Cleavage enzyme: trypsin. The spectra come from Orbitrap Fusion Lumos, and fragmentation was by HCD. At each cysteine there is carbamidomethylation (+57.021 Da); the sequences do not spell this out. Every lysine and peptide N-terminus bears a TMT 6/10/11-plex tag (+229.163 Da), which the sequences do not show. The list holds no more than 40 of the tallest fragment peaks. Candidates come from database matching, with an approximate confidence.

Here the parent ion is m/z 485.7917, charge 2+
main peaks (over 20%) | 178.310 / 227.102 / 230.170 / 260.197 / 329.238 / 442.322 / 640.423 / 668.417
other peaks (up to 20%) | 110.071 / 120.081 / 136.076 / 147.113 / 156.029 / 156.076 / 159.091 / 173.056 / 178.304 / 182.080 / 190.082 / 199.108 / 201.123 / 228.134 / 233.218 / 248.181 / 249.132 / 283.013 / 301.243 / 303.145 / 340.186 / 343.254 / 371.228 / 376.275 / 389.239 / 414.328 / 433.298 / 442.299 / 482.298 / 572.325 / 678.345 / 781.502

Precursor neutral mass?
969.569 Da [(m/z − 1.00728) × 2].

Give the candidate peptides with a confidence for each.
VIPELNG
Confidence: good, 85%
Alternative assignments: nothing close

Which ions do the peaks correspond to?
190.082 (y2); 329.238 (b1); 442.322 (b2); 668.417 (b4); 781.502 (b5); 173.056 (y2-17); 301.243 (a1); 414.328 (a2); 640.423 (a4); 199.108 (PE-28 internal); 227.102 (PE internal); 228.134 (LN internal); 340.186 (IPE internal); 230.170 (whole tag)

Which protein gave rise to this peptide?
Glyceraldehyde-3-phosphate dehydrogenase (Gapdh, P16858), residues 218 to 224; the same sequence is also encoded elsewhere (other genes: 5).

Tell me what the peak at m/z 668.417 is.
m/z 668.417 is assigned as b4, that is, the first 4 residues (VIPE), charge 1+.

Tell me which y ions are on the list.
y2.

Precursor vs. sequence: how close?
The m/z should be 485.7922 in theory, so the error is -1.0 ppm.